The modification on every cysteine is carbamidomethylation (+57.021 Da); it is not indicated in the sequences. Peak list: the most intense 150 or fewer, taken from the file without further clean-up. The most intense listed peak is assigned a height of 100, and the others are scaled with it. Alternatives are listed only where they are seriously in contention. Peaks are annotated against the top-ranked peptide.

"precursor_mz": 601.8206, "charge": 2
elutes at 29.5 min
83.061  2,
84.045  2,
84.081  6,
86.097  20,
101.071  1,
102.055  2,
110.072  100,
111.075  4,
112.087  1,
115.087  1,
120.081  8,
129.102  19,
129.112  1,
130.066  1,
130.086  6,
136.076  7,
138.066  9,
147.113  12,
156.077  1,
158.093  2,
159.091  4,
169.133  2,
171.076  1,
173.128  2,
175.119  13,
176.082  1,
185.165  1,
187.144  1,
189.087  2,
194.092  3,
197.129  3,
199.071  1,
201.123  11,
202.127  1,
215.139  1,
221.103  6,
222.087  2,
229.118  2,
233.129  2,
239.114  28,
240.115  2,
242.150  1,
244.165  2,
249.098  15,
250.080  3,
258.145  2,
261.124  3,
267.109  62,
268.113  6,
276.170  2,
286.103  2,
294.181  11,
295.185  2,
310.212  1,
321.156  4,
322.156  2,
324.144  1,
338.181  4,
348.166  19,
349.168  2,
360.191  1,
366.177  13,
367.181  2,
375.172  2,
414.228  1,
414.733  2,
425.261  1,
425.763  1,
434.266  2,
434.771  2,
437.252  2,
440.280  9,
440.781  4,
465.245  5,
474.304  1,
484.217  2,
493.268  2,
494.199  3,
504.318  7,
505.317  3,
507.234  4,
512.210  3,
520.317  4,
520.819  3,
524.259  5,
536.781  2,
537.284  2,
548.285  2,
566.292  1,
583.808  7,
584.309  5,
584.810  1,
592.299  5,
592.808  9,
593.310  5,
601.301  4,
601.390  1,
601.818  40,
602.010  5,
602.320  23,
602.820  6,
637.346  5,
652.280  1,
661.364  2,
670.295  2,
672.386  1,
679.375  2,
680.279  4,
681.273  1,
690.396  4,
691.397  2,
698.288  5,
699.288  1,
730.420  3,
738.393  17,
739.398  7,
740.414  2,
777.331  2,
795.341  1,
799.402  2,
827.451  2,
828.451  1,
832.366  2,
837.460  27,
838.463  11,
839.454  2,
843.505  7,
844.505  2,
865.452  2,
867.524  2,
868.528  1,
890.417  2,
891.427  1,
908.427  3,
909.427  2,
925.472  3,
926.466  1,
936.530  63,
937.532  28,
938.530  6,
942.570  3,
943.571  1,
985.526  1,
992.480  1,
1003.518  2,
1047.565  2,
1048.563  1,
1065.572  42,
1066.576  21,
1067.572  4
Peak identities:
* 84.05 = imm. E-H2O
* 86.10 = imm. L/I
* 102.06 = imm. E
* 110.07 = imm. H
* 111.08 = imm. H isotope
* 112.09 = imm. R-NH3
* 129.11 = imm. R
* 136.08 = imm. Y
* 158.09 = y1-NH3
* 159.09 = imm. W
* 173.13 = internal VT-CO
* 175.12 = y1
* 187.14 = internal TL-CO
* 197.13 = internal TL-H2O
* 201.12 = internal VT
* 202.13 = internal VT isotope
* 215.14 = internal TL
* 229.12 = internal EV
* 233.13 = b4^2
* 239.11 = a2
* 240.12 = a2 isotope
* 249.10 = b2-H2O
* 267.11 = b2
* 268.11 = b2 isotope
* 321.16 = y2-NH3
* 322.16 = y2-NH3 isotope
* 338.18 = y2
* 348.17 = b3-H2O
* 349.17 = b3-H2O isotope
* 366.18 = b3
* 367.18 = b3 isotope
* 437.25 = a4
* 465.25 = b4
* 507.23 = y3-NH3
* 524.26 = y3
* 548.29 = b5-H2O
* 566.29 = b5
* 592.81 = precursor-H2O^2
* 593.31 = precursor-H2O^2 isotope
* 601.82 = precursor^2
* 602.32 = precursor^2 isotope
* 602.82 = precursor^2 2nd isotope
* 637.35 = y4
* 661.36 = b6-H2O
* 679.38 = b6
* 738.39 = y5
* 739.40 = y5 isotope
* 837.46 = y6
* 838.46 = y6 isotope
* 865.45 = b7
* 936.53 = y7
* 937.53 = y7 isotope
* 938.53 = y7 2nd isotope
* 1047.57 = y8-H2O
* 1048.56 = y8-H2O isotope
* 1065.57 = y8
* 1066.58 = y8 isotope
* 1067.57 = y8 2nd isotope
Best match: HEVVTLWYR (prob. 0.99)
Modifications: none | Calculated mass: 1201.6244 Da | Cleavages seen: 8 of 8 | Order not shown by the fragments: none

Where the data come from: Taxonomy: Homo sapiens. Conditions of this sample: run type: fraction series; strain: Hep3B; material: cells; health: hepatocellular carcinoma; method: Q Exactive, data-dependent LC-MS/MS; fraction: fraction 10. The spectra were recorded with HCD fragmentation.